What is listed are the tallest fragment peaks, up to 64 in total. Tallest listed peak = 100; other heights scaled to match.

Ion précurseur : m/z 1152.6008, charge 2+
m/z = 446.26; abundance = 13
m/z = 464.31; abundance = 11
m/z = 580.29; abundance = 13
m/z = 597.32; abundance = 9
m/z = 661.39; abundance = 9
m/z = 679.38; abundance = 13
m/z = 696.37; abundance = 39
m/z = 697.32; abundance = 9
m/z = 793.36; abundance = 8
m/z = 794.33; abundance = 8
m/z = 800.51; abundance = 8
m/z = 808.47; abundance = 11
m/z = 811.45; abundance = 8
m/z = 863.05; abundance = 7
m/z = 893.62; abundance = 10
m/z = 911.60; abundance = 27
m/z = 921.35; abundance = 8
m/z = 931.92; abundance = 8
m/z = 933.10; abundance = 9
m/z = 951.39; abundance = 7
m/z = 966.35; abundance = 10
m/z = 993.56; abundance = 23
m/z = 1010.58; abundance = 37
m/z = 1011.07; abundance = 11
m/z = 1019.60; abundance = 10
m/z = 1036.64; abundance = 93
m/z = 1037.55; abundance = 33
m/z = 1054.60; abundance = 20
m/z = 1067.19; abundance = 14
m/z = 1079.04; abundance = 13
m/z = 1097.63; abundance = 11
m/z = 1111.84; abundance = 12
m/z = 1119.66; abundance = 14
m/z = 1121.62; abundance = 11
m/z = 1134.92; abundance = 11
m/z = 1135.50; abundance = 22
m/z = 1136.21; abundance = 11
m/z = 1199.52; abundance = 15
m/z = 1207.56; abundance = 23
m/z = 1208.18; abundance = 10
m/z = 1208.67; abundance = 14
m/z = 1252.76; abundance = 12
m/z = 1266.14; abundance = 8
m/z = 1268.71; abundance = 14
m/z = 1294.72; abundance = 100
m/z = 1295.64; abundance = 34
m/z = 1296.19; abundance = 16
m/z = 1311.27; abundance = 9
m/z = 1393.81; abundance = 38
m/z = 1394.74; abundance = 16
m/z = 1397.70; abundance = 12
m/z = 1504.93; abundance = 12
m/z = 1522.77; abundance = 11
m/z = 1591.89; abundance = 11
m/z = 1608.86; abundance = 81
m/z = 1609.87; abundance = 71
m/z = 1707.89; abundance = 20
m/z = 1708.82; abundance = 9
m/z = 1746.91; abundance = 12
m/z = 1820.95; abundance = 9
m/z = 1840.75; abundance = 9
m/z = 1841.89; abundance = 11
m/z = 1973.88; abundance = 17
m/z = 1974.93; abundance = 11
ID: NGLAQLVSQVSGNPQDHIDALK
Posterior probability: 0.99
Modified residues: none
Monoisotopic mass: 2303.1870 Da
Mass error: +0.0 ppm
Bonds covered: 11 of 21
From protein: General transcription and DNA repair factor IIH subunit SSL1 (SSL1, Q04673)
Taxon: Saccharomyces cerevisiae
Assignments:
* 446.26 = y4
* 811.45 = y7
* 1036.64 = y9
* 1207.56 = y11
* 1294.72 = y12
* 1393.81 = y13
* 1608.86 = y15
* 1707.89 = y16
* 1820.95 = y17
* 1067.19 = y20²⁺
* 597.32 = b6
* 911.60 = b9
* 1010.58 = b10
* 1097.63 = b11
* 1268.71 = b13
* 1973.88 = b19
* 793.36 = y7-H2O
* 794.33 = y7-NH3
* 1019.60 = y9-NH3
* 580.29 = b6-NH3
* 893.62 = b9-H2O
* 993.56 = b10-NH3
* 1841.89 = b18-NH3
* 679.38 = b7-NH3 or y6-NH3
* 696.37 = y6 or b7
* 1591.89 = b16-NH3 or y15-NH3
* 1037.55 = y9 isotope
* 1295.64 = y12 isotope
* 1394.74 = y13 isotope
* 1609.87 = y15 isotope
* 1708.82 = y16 isotope
* 1974.93 = b19 isotope

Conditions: Sample species: Saccharomyces cerevisiae. Experimental condition: material: Rad3-protein A immunoprecipitate (TFIIH) from whole-cell extract; medium: CSM minus leucine; extract: IgG pull-down, TEV elution, trypsin digest. Digest: trypsin. Spectrometer: Orbitrap Eclipse. Fragments were measured at unit resolution, so match them within 0.5 m/z.